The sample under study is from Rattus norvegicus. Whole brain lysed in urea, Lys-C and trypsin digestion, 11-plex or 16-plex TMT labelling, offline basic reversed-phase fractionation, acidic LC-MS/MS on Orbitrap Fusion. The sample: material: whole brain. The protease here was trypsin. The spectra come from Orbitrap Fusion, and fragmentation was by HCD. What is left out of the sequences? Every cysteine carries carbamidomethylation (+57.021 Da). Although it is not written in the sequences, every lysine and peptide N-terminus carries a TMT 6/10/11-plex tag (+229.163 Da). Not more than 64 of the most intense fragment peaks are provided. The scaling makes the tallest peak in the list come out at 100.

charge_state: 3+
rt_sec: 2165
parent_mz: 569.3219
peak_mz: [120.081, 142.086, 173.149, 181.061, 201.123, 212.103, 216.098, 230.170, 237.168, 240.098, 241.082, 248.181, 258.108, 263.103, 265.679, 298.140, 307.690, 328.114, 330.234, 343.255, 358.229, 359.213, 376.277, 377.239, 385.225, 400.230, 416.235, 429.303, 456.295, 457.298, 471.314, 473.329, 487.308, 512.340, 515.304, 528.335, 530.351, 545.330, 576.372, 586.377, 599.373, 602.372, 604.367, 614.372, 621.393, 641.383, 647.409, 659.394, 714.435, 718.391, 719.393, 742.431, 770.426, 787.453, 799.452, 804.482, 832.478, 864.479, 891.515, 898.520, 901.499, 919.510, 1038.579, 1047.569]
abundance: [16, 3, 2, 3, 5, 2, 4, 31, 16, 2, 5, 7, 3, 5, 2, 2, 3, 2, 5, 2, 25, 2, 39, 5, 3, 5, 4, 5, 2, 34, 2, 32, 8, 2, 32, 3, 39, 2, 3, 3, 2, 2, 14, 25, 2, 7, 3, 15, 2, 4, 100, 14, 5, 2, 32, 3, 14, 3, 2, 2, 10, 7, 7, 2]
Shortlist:
1. QVFDLSQEGPK (confidence 99%)
PTMs: only the fixed ones
Monoisotopic mass: 1704.9452 Da
Precursor error: -0.8 ppm
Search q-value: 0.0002
Precursor neutral mass: 1704.944 Da
Stretches of unproven order: none
Ions assigned: 376.277 (y1), 473.329 (y2), 237.168 (y2^2), 530.351 (y3), 265.679 (y3^2), 659.394 (y4), 787.453 (y5), 358.229 (b1), 457.298 (b2), 604.367 (b3), 719.393 (b4), 832.478 (b5), 919.510 (b6), 1047.569 (b7), 512.340 (y3-H2O), 641.383 (y4-H2O), 770.426 (y5-NH3), 385.225 (y5-H2O^2), 901.499 (b6-H2O), 330.234 (a1), 429.303 (a2), 576.372 (a3), 804.482 (a5), 891.515 (a6), 201.123 (int(LS)), 216.098 (int(SQ)), 240.098 (int(QE-H2O)), 258.108 (int(QE)), 263.103 (int(FD)), 120.081 (imm. F), 230.170 (intact tag)